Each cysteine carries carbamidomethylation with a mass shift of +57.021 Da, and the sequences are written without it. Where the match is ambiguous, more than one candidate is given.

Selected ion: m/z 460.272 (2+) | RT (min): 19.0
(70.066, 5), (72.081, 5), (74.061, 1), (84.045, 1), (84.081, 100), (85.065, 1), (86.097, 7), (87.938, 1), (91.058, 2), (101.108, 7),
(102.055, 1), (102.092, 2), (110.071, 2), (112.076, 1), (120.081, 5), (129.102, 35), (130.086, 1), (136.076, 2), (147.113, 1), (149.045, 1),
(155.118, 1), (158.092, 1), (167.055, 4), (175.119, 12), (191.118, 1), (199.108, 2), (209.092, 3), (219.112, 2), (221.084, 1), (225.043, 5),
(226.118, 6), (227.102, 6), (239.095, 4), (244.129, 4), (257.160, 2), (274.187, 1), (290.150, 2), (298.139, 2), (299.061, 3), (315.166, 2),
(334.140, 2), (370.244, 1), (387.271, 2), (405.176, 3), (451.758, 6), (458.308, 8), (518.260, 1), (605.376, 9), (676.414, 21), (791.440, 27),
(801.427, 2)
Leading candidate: KDAFALVR
Assignment confidence: 0.99
Molecular formula: C42H70N12O11 | Intensity explained: 74% | Cleavages seen: 7 of 7 | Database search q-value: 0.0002 | From protein: Malonyl CoA-acyl carrier protein transacylase (fabD, A0AAQ2U903) | Protein positions: 135-142 | Organism: Roseburia intestinalis | Neutral mass: 918.529 Da | Residues whose order the peaks leave open: none
Interpreted peaks: 72.081: immonium V | 84.081: immonium K-NH3 | 86.097: immonium L/I | 101.108: a1+ | 120.081: immonium F | 158.092: y1-NH3+ | 175.119: y1+ | 191.118: AF-CO internal | 219.112: AF internal | 226.118: b2-H2O+ | 227.102: b2-NH3+ | 244.129: b2+ | 257.160: y2-NH3+ | 274.187: y2+ | 290.150: AFA internal | 298.139: b3-NH3+ | 315.166: b3+ | 334.140: DAF internal | 370.244: y3-NH3+ | 387.271: y3+ | 405.176: DAFA internal | 451.758: prec-NH3++ | 458.308: y4+ | 605.376: y5+ | 676.414: y6+ | 791.440: y7+

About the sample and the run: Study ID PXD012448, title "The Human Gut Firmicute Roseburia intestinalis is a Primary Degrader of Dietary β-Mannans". The biological material was derived from Roseburia intestinalis L1-82. Experimental condition: strain: L1-82; genome: PRJNA30005; medium: YCFA with 0.5% acetylated galactoglucomannan; time: mid-exponential phase. Protease used: trypsin. For these measurements the instrument was Q Exactive and fragmentation was done by HCD.